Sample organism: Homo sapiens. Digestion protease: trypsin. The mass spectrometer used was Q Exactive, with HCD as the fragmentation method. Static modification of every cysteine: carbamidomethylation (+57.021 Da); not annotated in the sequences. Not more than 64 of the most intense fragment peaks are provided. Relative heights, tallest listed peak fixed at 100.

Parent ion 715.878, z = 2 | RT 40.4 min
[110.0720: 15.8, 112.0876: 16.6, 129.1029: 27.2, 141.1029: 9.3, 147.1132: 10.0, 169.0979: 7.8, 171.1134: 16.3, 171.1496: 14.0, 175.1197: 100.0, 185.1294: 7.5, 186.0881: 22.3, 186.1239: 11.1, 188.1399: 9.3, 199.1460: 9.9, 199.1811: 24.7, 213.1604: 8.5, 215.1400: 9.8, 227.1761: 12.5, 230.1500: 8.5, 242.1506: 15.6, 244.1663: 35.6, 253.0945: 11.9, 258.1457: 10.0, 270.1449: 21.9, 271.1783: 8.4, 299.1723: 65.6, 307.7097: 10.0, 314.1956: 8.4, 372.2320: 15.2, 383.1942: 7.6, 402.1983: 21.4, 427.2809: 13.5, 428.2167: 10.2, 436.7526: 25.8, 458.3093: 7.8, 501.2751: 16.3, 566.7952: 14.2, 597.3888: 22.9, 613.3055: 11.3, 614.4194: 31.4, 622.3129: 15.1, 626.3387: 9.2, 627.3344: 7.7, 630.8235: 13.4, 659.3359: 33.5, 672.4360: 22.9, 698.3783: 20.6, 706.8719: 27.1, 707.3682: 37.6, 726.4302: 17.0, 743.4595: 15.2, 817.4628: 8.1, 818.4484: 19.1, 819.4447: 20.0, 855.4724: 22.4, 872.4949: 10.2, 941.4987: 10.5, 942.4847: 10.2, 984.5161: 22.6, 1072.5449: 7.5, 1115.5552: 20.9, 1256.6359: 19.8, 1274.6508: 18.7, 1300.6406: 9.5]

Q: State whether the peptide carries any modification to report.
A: No, none.

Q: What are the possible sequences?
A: LGQMEEEGILRR (0.99)

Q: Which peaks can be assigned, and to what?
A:
mz,ion
175.1197,y1 +R
743.4595,y6
372.2320,y6^2
872.4949,y7 +E
436.7526,y7^2
501.2751,y8^2 +E
566.7952,y9^2 +M
630.8235,y10^2 +Q
659.3359,y11^2 +G
171.1134,b2 +LG
299.1723,b3 +Q
1256.6359,b11
314.1956,y2-NH3
427.2809,y3-NH3
597.3888,y5-NH3
726.4302,y6-NH3
855.4724,y7-NH3
984.5161,y8-NH3
1115.5552,y9-NH3
622.3129,y10-NH3^2
1300.6406,y11-NH3
271.1783,a3
706.8719,p-H2O^2
707.3682,p-NH3^2
186.0881,internal GQ
199.1811,internal IL-CO
227.1761,internal IL
112.0876,immonium R-NH3

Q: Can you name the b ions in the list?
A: b2, b3 and b11.

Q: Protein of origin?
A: Phosphoenolpyruvate carboxykinase, cytosolic [GTP] (PCK1, P35558), residues 57 to 68.